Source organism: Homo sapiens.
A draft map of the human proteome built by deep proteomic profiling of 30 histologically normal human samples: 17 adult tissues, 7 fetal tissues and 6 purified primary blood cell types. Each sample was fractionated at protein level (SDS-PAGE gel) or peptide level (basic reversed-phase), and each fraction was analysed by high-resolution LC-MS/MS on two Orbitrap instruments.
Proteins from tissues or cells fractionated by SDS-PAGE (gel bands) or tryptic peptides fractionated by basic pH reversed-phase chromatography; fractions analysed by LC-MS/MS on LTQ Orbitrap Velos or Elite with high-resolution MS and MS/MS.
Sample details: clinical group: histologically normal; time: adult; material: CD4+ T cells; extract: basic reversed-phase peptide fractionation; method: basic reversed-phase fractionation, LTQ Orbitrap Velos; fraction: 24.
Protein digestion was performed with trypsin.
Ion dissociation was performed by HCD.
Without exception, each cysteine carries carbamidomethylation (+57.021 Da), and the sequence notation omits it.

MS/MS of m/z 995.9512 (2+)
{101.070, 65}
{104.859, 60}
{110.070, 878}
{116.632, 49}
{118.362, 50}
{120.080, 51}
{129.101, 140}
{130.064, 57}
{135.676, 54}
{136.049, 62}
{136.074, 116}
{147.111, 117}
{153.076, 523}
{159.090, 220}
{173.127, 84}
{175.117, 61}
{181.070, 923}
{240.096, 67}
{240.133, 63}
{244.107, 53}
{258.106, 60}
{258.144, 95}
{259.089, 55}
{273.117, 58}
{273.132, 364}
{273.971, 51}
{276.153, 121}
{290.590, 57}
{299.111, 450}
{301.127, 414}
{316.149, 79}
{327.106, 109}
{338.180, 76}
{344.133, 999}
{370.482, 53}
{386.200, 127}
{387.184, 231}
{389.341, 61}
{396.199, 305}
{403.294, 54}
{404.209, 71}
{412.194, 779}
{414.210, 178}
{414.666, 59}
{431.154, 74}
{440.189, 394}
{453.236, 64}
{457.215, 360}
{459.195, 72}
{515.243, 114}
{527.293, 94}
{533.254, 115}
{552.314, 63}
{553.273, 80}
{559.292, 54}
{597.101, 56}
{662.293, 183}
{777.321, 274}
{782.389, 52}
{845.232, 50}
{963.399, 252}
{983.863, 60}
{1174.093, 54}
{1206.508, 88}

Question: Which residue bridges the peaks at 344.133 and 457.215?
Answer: The distance between the peaks is 113.082, which fits the residue mass of leucine or isoleucine (L/I), 113.084.

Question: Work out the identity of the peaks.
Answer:
ion	m/z
Q immonium	101.070
H immonium	110.070
y1-H2O	129.101
Y immonium	136.074
y1	147.111
a1	153.076
W immonium	159.090
b1	181.070
int(EQ-H2O)	240.096
int(GW)	244.107
int(EQ)	258.106
y2-H2O	258.144
int(EE)	259.089
int(SQG)	273.117
y2	276.153
b2	344.133
y3-H2O	386.200
y3-NH3	387.184
y3	404.209
int(WDE)	431.154
b3	457.215
int(SQGW)	459.195
y4-H2O	515.243
y4	533.254
y5	662.293
y6	777.321
y7	963.399

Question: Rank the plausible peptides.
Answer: [Carbamyl]-HYLLSQGWWDEEQEK
Estimated probability: 0.99

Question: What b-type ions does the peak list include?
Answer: b1, b2 and b3.